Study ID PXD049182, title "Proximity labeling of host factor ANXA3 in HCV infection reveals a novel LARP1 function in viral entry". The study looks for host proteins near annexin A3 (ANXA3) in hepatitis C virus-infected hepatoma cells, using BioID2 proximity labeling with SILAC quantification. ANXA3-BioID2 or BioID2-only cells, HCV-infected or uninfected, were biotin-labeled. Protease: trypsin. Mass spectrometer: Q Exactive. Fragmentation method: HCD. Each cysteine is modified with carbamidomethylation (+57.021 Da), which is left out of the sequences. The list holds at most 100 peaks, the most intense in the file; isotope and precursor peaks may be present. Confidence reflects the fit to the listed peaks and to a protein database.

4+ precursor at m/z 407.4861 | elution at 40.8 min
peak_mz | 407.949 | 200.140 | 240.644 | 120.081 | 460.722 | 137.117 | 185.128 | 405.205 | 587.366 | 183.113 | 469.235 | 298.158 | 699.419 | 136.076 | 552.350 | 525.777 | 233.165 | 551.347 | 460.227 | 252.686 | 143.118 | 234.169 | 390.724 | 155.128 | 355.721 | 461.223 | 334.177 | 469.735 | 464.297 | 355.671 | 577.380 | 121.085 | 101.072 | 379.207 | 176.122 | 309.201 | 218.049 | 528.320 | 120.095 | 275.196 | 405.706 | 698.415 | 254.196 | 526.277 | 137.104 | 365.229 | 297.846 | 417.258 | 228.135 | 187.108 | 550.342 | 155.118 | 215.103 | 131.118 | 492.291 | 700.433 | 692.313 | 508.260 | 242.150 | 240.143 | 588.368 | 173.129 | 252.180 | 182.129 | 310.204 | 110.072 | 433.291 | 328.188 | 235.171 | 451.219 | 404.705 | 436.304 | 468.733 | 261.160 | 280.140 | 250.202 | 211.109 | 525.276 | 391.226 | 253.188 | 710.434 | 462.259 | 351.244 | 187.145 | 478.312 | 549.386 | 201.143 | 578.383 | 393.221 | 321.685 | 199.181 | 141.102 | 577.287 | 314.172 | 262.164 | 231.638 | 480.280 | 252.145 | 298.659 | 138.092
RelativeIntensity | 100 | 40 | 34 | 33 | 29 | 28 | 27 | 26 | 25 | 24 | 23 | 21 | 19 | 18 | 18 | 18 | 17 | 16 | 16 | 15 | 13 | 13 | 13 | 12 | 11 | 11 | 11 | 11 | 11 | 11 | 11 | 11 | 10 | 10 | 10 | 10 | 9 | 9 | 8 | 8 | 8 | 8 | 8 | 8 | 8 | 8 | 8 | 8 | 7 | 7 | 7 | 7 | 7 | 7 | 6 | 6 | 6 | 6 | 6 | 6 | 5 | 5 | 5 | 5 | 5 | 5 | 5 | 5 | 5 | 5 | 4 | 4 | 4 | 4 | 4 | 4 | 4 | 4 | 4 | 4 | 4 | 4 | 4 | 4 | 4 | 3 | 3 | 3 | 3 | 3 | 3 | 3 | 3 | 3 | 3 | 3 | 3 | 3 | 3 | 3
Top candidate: LK[Label:13C(6)15N(2)]DVLLQVDDER[Label:13C(6)15N(4)]R[Label:13C(6)15N(4)] (confidence 99%)
PTMs: a heavy SILAC label on K2, a heavy SILAC label on R12 and a heavy SILAC label on R13 | Molecular formula: C50[13C]18H119N11[15N]10O23 | Calculated mass: 1625.9095 Da | Share of listed intensity explained: 30% | Bonds covered: 11 of 12 | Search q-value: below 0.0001
Fragment ions:
  101.072 Q immonium
  176.122 y2++
  185.128 y1
  231.638 y3-H2O++
  240.644 y3++
  250.202 b2
  298.158 y4++
  298.659 y4++ M+1
  328.188 internal-DVL
  355.671 y5++
  365.229 b3
  405.205 y6++
  405.706 y6++ M+1
  436.304 a4
  460.227 y7-H2O++
  460.722 y7-NH3++
  461.223 y7-NH3++ M+1
  464.297 b4
  469.235 y7++
  469.735 y7++ M+1
  480.280 y3
  525.777 y8++
  526.277 y8++ M+1
  549.386 a5
  577.380 b5
  578.383 b5 M+1